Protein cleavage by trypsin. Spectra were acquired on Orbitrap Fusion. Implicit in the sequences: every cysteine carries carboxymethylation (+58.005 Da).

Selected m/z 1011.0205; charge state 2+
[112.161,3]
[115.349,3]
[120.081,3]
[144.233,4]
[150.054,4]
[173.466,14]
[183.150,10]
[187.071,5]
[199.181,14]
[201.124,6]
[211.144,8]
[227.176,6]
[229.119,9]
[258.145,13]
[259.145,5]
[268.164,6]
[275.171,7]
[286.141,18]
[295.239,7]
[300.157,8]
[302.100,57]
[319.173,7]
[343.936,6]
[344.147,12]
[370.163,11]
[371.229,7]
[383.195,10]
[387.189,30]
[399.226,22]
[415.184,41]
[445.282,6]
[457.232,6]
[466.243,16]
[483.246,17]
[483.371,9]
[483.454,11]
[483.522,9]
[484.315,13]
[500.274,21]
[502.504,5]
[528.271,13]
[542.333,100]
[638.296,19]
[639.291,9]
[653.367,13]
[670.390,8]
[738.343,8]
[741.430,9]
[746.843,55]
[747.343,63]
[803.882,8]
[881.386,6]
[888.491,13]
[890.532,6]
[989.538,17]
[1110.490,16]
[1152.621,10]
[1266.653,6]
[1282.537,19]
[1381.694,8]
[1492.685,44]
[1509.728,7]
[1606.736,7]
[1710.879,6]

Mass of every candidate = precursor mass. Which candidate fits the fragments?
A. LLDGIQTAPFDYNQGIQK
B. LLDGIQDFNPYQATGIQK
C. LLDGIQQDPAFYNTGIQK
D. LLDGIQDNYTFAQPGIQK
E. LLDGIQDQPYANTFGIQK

D (LLDGIQDNYTFAQPGIQK). b and y ions with a match: 6 for A, 7 for B, 6 for C, 13 for D and 7 for E.

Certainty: very strong
Fragment matches: 275.171 [y2], 445.282 [y4], 542.333 [y5], 670.390 [y6], 741.430 [y7], 888.491 [y8], 989.538 [y9], 1152.621 [y10], 1266.653 [y11], 1381.694 [y12], 1509.728 [y13], 227.176 [b2], 399.226 [b4], 258.145 [y2-NH3], 371.229 [y3-NH3], 653.367 [y6-NH3], 1492.685 [y13-NH3], 746.843 [y13-NH3++], 199.181 [a2], 286.141 [int LDG], 120.081 [Imm-F], 747.343 [y13-NH3++ M+1]
Likely interfering peptide: ADDLLPLGDQTQDGDFGSR, charge 2, m/z 1010.47; its peaks: 187.071 [b2], 302.100 [b3], 319.173 [y3], 415.184 [b4], 466.243 [y4], 528.271 [b5], 638.296 [y6], 1110.490 [y10], 1282.537 [y12]